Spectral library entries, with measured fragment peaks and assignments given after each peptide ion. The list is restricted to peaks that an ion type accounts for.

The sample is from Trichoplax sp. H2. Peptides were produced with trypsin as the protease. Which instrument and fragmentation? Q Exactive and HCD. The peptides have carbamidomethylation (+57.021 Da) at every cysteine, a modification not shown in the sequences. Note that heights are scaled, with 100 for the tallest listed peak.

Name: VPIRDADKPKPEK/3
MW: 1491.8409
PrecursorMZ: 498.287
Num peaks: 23
129.102 100 y(1)-18
130.086 25 y(1)-17
147.113 29 y(1)
169.133 4 a(2)
197.128 6 b(2)
258.144 3 y(2)-18
290.677 3 y(5)-18^2+
299.681 14 y(5)^2+
355.198 5 y(3)-18
363.728 14 y(6)^2+
373.207 43 y(3)
448.251 4 b(8)^2+
465.264 48 y(12)^3+
492.280 3 p-18^3+
580.339 5 y(5)-18
581.339 6 b(5)
598.355 22 y(5)
668.334 22 int. PIRDAD
673.871 11 b(12)^2+
688.384 5 y(12)-18^2+
697.393 45 y(12)^2+
726.453 6 y(6)
767.401 17 b(7)
How sure: firm, 99%

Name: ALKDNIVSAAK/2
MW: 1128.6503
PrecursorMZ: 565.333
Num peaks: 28
84.081 42 Imm-K-17
86.097 100 Imm-L/I
87.055 1 Imm-N
88.040 5 Imm-D
101.108 2 Imm-K
129.102 86 y(1)-18
130.086 12 y(1)-17
147.113 21 y(1)
157.133 29 a(2)
185.128 4 b(2)
200.139 4 y(2)-18
201.124 7 y(2)-17
218.149 8 y(2)
228.134 1 int. NI
242.186 2 int. LK
289.187 4 y(3)
376.219 11 y(4)
464.756 5 y(9)-17^2+
473.271 25 y(9)^2+
475.286 6 y(5)
529.812 4 y(10)^2+
556.814 1 p-17^2+
588.370 1 y(6)
655.379 2 b(6)
702.409 6 y(7)
799.432 2 y(8)-18
817.443 20 y(8)
945.528 7 y(9)
How sure: firm, 99%

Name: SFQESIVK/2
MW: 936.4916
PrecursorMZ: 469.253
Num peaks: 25
72.081 61 Imm-V
84.045 17 Imm-E-18
84.081 19 Imm-K-17
86.097 100 Imm-L/I
101.071 16 Imm-Q
102.055 9 Imm-E
120.081 61 Imm-F
129.102 26 y(1)-18
130.087 9 y(1)-17
147.113 20 y(1)
173.128 25 int. SI-28
185.165 15 int. IV-28
201.123 8 int. SI
207.113 69 a(2)
213.159 3 int. IV
215.139 4 y(4)-17^2+
217.082 2 int. ES
235.108 7 b(2)
246.181 9 y(2)
276.134 3 int. FQ
343.196 2 y(6)-18^2+
446.296 5 y(4)
575.340 5 y(5)
686.369 5 y(6)-17
703.392 7 y(6)
How sure: firm, 99%

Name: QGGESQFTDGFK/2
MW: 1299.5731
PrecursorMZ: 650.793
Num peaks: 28
101.071 42 a(1)
102.055 33 Imm-E
120.081 57 Imm-F
129.102 92 y(1)-18
130.086 45 y(1)-17
147.113 87 y(1)
158.092 13 a(2)
159.077 13 int. GE-28
168.078 11 b(2)-18
169.061 29 b(2)-17
186.087 17 b(2)
187.071 100 int. GE
198.087 34 int. SQ-18
199.070 9 int. ES-18
216.097 12 int. SQ
217.081 8 int. ES
274.102 14 int. GES
294.182 12 y(2)
351.202 75 y(3)
354.141 10 b(4)-18
355.125 34 b(4)-17
466.230 33 y(4)
567.277 37 y(5)
641.789 67 p-18^2+
714.340 51 y(6)
825.378 17 y(7)-17
929.430 59 y(8)
989.398 10 b(10)-18
How sure: firm, 99%